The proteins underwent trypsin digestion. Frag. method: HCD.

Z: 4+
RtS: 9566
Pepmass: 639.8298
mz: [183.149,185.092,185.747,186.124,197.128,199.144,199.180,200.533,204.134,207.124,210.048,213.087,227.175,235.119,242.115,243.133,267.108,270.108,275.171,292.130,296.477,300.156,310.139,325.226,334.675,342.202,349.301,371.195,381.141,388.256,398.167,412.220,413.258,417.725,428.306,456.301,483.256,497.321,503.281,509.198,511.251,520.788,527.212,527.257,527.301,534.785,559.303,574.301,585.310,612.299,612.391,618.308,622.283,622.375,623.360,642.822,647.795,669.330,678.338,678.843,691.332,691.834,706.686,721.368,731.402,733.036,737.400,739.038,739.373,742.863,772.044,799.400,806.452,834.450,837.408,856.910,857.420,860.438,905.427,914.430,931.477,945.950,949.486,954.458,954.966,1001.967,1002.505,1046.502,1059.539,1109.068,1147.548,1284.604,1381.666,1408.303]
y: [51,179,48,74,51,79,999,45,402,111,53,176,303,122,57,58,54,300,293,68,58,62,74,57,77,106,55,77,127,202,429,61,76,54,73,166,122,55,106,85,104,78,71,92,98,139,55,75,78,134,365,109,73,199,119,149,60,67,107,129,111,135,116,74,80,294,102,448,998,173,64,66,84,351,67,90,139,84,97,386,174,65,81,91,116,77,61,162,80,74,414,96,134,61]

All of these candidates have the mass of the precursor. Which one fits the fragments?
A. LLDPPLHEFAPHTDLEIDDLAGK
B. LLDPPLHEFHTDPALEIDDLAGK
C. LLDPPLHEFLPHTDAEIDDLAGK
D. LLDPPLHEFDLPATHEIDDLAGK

LLDPPLHEFLPHTDAEIDDLAGK, labeled C. Ion matches (b and y): 13 for A, 13 for B, 18 for C and 13 for D.

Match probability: 99%
Peak annotations: 185.092 internal DP-CO; 186.124 y2-H2O; 199.180 a2; 204.134 y2; 207.124 internal PH-CO; 213.087 internal DP; 227.175 b2; 235.119 internal PH; 243.133 internal EI; 267.108 internal HE; 275.171 y3; 300.156 internal DLA; 310.139 internal DPP; 342.202 b3; 388.256 y4; 503.281 y5; 527.257 internal LHEF; 574.301 internal PPLHE; 618.308 y6; 691.332 y13++; 691.834 y13++ M+1; 706.686 y19+++; 721.368 internal PPLHEF; 737.400 internal PLHEFL; 739.038 y20+++; 739.373 y20+++ M+1; 860.438 y8; 931.477 y9; 945.950 y17-NH3++; 954.458 y17++; 954.966 y17++ M+1; 1046.502 y10; 1059.539 y19++; 1147.548 y11; 1284.604 y12; 1381.666 y13